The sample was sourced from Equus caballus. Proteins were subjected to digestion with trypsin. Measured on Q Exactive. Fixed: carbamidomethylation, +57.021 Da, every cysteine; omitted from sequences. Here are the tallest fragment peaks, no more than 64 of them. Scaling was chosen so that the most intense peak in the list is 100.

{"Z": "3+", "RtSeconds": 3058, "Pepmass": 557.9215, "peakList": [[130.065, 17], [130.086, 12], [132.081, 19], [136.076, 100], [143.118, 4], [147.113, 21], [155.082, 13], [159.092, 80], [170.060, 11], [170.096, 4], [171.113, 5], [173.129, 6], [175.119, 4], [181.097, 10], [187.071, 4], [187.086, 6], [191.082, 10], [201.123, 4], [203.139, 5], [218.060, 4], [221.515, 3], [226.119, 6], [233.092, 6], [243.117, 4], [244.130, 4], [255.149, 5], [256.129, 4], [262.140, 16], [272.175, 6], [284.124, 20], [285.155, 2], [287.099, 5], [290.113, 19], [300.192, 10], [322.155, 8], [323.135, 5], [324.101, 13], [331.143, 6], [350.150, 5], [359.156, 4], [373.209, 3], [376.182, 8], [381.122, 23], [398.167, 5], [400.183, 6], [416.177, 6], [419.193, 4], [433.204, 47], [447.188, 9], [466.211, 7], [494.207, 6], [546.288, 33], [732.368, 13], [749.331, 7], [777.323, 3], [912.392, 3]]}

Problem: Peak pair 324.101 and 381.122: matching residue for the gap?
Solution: They sit 57.021 apart, and that matches glycine (G) (residue mass 57.021).

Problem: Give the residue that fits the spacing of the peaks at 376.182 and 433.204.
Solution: With a residue mass of 57.021, glycine (G) matches the gap of 57.022.

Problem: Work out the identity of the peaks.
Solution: 147.11 is y1 | 262.14 is y2 | 376.18 is y3 | 433.20 is y4 | 546.29 is y5 | 732.37 is y6 | 324.10 is b2 | 381.12 is b3 | 494.21 is b4 | 777.32 is b7 | 130.09 is y1-NH3 | 244.13 is y2-H2O | 359.16 is y3-NH3 | 416.18 is y4-NH3 | 466.21 is a4 | 749.33 is a7 | 143.12 is internal-GL-CO | 155.08 is internal-PG | 171.11 is internal-GL | 187.07 is internal-GE | 218.06 is internal-CG | 284.12 is internal-PGE | 285.16 is internal-LGN | 287.10 is internal-GND | 322.16 is internal-YW-CO | 331.14 is internal-CGL | 350.15 is internal-YW | 400.18 is internal-LGND | 447.19 is internal-PGEY | 136.08 is imm Y | 159.09 is imm W

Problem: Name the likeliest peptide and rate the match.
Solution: {"YCGLPGEYWLGNDK": 0.99}

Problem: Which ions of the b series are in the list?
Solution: b2, b3, b4 and b7.

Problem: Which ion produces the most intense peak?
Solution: Assignment for m/z 136.076: imm Y, i.e. the immonium ion of tyrosine.